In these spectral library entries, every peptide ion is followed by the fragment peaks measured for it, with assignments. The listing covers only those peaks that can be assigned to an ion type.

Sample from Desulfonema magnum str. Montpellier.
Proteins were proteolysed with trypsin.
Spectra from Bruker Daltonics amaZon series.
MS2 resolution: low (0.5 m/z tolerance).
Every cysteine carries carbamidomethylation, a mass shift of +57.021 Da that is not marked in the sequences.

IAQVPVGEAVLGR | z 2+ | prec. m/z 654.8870
313.1; 23 b3
345.3; 4 y3
412.2; 56 b4
444.4; 3 y4
449.4; 9 y9++
491.2; 3 b5-H2O
562.8; 8 y11++
644.3; 4 y6
645.9; 15 precursor-H2O++
701.4; 3 y7
800.2; 10 y8
897.6; 100 y9
996.7; 25 y10
1077.7; 5 b11
Certainty: 99%

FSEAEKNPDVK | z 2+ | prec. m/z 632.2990
147.0; 4 y1
228.1; 17 y2-H2O
246.1; 65 y2
435.1; 3 b4
458.2; 3 y4
546.2; 5 b5-H2O
558.7; 9 y10++
564.3; 13 b5
572.3; 16 y5
623.5; 16 precursor-H2O++
700.5; 8 y6
806.5; 4 b7
829.7; 12 y7
883.4; 3 y8-NH3
900.6; 17 y8
1001.6; 6 b9-NH3
1018.5; 100 b9
1029.5; 25 y9
1030.5; 3 y9 M+1
1117.5; 12 b10
Certainty: 99%

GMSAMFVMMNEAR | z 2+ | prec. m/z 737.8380
246.2; 8 y2
375.3; 9 y3
460.3; 8 b5-H2O
478.1; 5 b5
489.3; 36 y4
591.4; 3 y10-H2O++
607.2; 4 b6-H2O
620.3; 30 y5
625.3; 15 b6
644.0; 12 y11++
706.3; 11 b7-H2O
724.4; 26 b7
728.4; 100 precursor-H2O++
733.4; 5 y6-H2O
751.4; 21 y6
837.4; 10 b8-H2O
850.5; 32 y7
855.4; 30 b8
986.4; 12 b9
997.5; 25 y8
1100.5; 3 b10
1128.5; 10 y9
1229.6; 15 b11
1300.6; 8 b12
1301.8; 3 b12 M+1
Certainty: 99%